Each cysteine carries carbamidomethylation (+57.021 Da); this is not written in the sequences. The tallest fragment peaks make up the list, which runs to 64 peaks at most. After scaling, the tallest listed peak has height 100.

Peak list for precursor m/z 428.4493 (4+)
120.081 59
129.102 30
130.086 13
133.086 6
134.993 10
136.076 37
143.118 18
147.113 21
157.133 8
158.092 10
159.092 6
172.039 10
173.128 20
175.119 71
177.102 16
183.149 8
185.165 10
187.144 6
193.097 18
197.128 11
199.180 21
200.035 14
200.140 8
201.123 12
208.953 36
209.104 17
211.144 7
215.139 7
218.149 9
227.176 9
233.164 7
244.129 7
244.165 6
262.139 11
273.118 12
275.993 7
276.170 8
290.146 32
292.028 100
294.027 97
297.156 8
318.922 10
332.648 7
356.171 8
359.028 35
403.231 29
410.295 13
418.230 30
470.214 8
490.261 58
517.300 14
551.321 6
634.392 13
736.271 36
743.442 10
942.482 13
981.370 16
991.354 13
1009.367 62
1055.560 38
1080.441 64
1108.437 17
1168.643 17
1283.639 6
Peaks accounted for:
| m/z | ion |
|---|---|
| 175.119 | y(1) |
| 1080.441 | a(10) |
| 1009.367 | b(9) |
| 120.081 | imm F |
| 490.261 | y(4) |
| 736.271 | b(6) |
| 290.146 | y(2) |
| 403.231 | y(3) |
| 209.104 | b(2) |
| 1108.437 | b(10) |
| 981.370 | a(9) |
| 991.354 | b(9)-18 |
| 273.118 | y(2)-17 |
| 158.092 | y(1)-17 |
| 356.171 | b(3) |
| 470.214 | b(4) |
| 244.129 | int SGV |
Candidate sequences:
1. AHFNLDESGVLSLDR with a calcium ion in place of two protons (+37.947 Da); the site is not settled (confidence 0.90)
From protein: Hypoxia up-regulated protein 1 (Hyou1, Q9JKR6)
Residues: 541-555

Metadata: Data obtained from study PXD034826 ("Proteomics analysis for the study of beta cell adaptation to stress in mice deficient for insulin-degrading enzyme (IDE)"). The sample comes from Mus musculus. Sample conditions: strain: NOD; material: pancreatic islets. Digestion enzyme: trypsin. Which instrument? timsTOF. Where isotope peaks gave a fragment's charge, it was converted to its singly charged m/z.